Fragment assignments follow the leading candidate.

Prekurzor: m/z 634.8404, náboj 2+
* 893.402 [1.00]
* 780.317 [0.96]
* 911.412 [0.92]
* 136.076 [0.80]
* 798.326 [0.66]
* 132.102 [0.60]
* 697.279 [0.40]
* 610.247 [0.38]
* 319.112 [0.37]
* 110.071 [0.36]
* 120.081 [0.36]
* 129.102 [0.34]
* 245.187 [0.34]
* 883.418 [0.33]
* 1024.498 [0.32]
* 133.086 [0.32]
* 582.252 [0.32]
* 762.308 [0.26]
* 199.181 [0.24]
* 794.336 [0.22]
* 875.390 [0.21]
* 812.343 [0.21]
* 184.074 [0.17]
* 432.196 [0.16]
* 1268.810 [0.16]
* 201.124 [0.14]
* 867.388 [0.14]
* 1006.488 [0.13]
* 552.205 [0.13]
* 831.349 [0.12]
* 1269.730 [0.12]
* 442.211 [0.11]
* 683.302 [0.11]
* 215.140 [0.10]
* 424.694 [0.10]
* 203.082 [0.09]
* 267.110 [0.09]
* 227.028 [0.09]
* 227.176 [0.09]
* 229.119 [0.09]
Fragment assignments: 132.10 y1, 245.19 y2, 229.12 b2, 610.25 b5, 697.28 b6, 798.33 b7, 911.41 b8, 1024.50 b9, 227.18 y2-H2O, 780.32 b7-H2O, 893.40 b8-H2O, 1006.49 b9-H2O, 201.12 a2, 582.25 a5, 883.42 a8, 215.14 internal TL, 267.11 internal EH, 110.07 immonium H
Possible peptides: {"VEDEHSTLLIL": "98%"}
PTMs: none
Matched intensity: 60%
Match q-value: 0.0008
Measured neutral mass: 1267.666 Da
Order taken from the database: V1-E2, D3-H5

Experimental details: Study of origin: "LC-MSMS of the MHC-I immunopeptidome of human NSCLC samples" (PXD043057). Organism of origin: Homo sapiens. Experimental condition: material: lung tumor tissue; clinical group: non-small cell lung carcinoma; extract: MHC class I immunoprecipitation (W6/32), eluted peptides. Prep note: protease digestion skipped. MS instrument: orbitrap.